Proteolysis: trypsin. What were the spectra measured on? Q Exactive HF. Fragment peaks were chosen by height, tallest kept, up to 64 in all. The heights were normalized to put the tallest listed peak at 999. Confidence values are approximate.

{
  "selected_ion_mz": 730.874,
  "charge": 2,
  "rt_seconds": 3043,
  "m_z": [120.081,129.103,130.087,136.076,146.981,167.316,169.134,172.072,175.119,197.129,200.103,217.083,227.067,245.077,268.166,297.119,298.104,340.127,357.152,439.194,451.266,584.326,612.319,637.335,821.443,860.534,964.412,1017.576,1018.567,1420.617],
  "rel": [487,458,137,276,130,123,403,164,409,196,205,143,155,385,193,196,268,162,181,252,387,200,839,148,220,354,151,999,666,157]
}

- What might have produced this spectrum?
  EDAQPVALADIYR
Estimated confidence: 99%

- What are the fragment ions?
  136.076 = immonium Y | 175.119 = y1 | 217.083 = a2 | 227.067 = b2-H2O | 245.077 = b2 | 268.166 = internal PVA | 298.104 = b3-H2O | 451.266 = y3 | 637.335 = y5 | 821.443 = y7 | 1017.576 = y9

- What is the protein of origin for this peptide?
  SnoaL-like domain-containing protein (NFIA_106720, A1CX32, Neosartorya fischeri), residues 127 to 139.

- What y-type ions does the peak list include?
  y1, y3, y5, y7 and y9.

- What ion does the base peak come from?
  Peak at m/z 1017.576, assigned y9: the last 9 residues (PVALADIYR), charge 1+.

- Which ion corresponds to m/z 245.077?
  m/z 245.077 is b2: the first 2 residues (ED), charge 1+.